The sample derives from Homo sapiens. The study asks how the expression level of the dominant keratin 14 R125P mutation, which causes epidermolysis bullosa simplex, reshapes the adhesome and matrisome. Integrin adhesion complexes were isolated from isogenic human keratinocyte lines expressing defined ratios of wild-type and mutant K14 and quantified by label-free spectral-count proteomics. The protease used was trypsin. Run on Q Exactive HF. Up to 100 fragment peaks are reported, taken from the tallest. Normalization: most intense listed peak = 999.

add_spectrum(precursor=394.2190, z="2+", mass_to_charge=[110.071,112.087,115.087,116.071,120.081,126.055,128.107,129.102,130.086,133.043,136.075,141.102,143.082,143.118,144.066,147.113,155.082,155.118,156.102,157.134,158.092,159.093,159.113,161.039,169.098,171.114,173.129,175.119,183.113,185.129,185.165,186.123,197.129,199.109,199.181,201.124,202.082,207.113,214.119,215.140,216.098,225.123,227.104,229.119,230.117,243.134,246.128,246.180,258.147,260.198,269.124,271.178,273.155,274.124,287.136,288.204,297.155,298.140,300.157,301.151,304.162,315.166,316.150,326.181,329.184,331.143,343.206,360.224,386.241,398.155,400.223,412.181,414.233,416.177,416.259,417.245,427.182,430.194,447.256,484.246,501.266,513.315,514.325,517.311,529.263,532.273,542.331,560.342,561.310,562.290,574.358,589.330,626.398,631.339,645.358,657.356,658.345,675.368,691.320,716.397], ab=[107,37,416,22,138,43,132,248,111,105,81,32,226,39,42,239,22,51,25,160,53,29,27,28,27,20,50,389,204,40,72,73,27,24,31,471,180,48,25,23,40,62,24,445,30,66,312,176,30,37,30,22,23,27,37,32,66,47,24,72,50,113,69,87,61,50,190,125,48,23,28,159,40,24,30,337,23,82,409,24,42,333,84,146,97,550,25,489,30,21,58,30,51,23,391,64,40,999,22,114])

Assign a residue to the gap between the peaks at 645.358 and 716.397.
Observed difference: 71.039. Matching residue: alanine (A). Residue mass: 71.037.

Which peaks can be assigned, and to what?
{"y1": 175.12, "y2": 304.16, "y3": 417.25, "y4": 532.27, "y5": 645.36, "y6": 716.40, "b2": 143.08, "y1-17": 158.09, "y2-17": 287.14, "y3-17": 400.22, "a2": 115.09, "ALD internal": 300.16, "imm. R-17": 112.09}

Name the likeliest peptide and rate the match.
AALDLER
P(correct): 0.99

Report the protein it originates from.
Envoplakin (EVPL, Q92817), residues 633 to 639.